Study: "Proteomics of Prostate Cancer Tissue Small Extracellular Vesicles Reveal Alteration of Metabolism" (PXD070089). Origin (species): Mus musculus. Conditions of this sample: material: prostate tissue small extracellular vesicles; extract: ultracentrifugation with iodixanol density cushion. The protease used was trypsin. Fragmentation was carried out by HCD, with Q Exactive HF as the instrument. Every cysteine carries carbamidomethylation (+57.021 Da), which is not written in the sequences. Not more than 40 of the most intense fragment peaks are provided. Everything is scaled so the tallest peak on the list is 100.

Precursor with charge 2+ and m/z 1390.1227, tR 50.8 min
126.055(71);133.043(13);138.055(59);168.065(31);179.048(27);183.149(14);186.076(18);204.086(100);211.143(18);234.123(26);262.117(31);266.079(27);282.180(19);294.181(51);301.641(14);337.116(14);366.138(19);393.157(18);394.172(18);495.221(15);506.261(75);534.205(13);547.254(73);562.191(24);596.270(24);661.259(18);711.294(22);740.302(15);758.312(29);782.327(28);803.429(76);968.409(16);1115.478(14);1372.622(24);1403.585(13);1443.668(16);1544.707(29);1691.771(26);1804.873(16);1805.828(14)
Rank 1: NFMGTCTYLFTASCGQHPSLPDFK
Estimated confidence: very likely, 90%
Not ruled out: n/a
Monoisotopic mass: 2778.2240 Da
Precursor error: +2.5 ppm
Matched intensity: 35%
Organism: Mus musculus
Neutral mass: 2778.231 Da
Cleavage: one end was not made by the enzyme
Order taken from the database: N1-F2, G4-Y8, S13-H17, P18-L20, P21-D22, F23-K24
Explained peaks:
| m/z | ion |
|---|---|
| 803.429 | y7 |
| 506.261 | y4 |
| 294.181 | y2 |
| 262.117 | b2 |
| 1544.707 | y14 |
| 234.123 | a2 |
| 1691.771 | y15 |
| 1372.622 | y12 |
| 393.157 | b3 |
| 1443.668 | y13 |
| 1804.873 | y16 |
| 534.205 | b5-NH3 |
| 133.043 | imm. C(cam) |